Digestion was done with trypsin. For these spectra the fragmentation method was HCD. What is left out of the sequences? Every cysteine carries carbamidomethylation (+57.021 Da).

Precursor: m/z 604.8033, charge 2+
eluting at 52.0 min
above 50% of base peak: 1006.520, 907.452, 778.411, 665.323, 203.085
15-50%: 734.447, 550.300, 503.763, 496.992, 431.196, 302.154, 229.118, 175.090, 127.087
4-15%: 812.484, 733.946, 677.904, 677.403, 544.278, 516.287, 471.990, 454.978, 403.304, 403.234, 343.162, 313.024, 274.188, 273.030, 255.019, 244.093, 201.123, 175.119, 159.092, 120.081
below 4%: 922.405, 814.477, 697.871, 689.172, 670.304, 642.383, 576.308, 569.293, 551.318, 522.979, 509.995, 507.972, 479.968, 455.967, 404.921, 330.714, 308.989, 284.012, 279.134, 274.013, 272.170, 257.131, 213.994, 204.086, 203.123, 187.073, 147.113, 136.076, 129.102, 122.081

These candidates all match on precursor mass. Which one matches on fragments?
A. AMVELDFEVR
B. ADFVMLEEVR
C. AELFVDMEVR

Answer A: AMVELDFEVR. Matched b and y ions stand at 13 for A, 5 for B and 4 for C.

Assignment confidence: very strong, 99%
Annotation:
  175.119 y1
  274.188 y2
  403.234 y3
  550.300 y4
  665.323 y5
  778.411 y6
  907.452 y7
  1006.520 y8
  503.763 y8 2+
  203.085 b2
  302.154 b3
  431.196 b4
  544.278 b5
  175.090 a2
  516.287 a5
  201.123 internal VE-CO
  229.118 internal VE
  120.081 F immonium